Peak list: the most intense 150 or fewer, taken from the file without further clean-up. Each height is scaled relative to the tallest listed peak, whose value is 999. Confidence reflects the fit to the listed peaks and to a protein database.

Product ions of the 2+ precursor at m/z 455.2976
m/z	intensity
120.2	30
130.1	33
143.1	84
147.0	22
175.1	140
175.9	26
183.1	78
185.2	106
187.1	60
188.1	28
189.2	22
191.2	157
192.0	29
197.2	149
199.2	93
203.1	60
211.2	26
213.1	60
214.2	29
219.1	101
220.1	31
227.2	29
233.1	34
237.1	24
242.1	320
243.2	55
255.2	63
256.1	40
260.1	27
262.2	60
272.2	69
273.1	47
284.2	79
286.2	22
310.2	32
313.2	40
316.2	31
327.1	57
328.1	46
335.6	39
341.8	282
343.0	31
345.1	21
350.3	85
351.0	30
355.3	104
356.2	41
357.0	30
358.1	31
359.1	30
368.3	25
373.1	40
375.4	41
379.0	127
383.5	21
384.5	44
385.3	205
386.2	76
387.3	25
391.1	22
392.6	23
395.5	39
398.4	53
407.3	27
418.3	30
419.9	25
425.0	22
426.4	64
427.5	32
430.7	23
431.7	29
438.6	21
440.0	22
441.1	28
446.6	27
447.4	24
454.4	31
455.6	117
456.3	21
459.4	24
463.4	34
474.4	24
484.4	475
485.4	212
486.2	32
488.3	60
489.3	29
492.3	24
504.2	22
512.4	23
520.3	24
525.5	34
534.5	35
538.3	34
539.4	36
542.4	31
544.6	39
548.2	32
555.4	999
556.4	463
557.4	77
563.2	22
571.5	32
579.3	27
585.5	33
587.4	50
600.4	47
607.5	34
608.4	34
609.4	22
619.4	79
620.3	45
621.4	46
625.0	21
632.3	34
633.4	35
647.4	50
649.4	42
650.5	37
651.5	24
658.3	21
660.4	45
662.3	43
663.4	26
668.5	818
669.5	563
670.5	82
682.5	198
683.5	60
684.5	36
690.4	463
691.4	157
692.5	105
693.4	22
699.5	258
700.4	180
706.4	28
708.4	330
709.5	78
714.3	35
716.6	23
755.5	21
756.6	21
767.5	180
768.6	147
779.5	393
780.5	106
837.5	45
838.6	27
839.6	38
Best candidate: AAVLAVLPR
ID confidence: 99%
Mods: none; Molecular formula: C42H76N12O10; Calculated monoisotopic mass: 908.5807 Da; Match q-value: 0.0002; Species: Homo sapiens; Cleavage: one end was not made by the enzyme
What each peak is:
- b2, 143.1
- y1, 175.1
- b3, 242.1
- y2, 272.2
- b4, 355.3
- y3, 385.3
- y3 iso1, 386.2
- y4, 484.4
- y4 iso1, 485.4
- y5, 555.4
- y5 iso1, 556.4
- y6, 668.5
- y7, 767.5

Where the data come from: Sampled organism(s): Homo sapiens. Conditions of this sample: strain: HEK293 Flp-In T-REx; material: centrosome-nucleus complexes; extract: streptavidin pull-down (BioID). The protease here was trypsin. Instrument: Orbitrap Fusion; fragmentation: CID. Expect fragment mass errors of up to 0.5 m/z.